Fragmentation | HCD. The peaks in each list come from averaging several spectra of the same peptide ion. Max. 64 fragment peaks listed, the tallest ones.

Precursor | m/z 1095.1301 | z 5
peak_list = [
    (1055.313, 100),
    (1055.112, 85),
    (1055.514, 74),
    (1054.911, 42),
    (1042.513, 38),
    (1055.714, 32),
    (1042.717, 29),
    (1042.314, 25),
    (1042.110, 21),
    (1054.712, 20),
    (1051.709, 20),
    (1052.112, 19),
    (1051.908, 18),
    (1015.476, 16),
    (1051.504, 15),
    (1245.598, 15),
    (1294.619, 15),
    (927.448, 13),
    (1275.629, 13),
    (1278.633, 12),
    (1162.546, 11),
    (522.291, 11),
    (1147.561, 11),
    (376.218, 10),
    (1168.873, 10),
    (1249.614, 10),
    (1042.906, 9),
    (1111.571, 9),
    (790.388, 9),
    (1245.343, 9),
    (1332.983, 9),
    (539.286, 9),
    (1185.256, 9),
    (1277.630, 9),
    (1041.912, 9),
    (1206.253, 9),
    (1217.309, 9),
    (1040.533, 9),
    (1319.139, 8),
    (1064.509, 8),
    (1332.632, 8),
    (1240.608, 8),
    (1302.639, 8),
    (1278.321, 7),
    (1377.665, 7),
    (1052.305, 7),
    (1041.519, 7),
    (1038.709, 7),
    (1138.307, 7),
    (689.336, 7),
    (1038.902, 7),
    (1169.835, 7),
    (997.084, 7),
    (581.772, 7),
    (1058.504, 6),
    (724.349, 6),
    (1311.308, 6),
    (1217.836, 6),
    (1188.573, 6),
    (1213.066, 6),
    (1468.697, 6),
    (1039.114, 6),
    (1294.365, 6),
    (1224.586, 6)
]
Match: TTPPVLDSDGSFFLYSKLTVDKSRWQQGNVFSC[+57.0215]SVM[+15.9949]HEALHNHYTQK (less likely, 35%); alternatively TTPPVLDSDGSFFLYSKLTVDKSRW[+15.9949]QQGNVFSC[+57.0215]SVMHEALHNHYTQK (less likely, 15%)
The doubt is over which residue is modified.
Annotated peaks under the best match:
y45^5+ 3rd isotope: 1055.313
y45^5+ 2nd isotope: 1055.112
y45^5+ isotope: 1054.911
y45^5+: 1054.712
y7: 927.448
y3: 376.218
y9: 1111.571
y6: 790.388
y4: 539.286
y30^3+: 1206.253
y8: 1040.533
y10: 1240.608
y11: 1377.665
y8 isotope: 1041.519
y11^2+: 689.336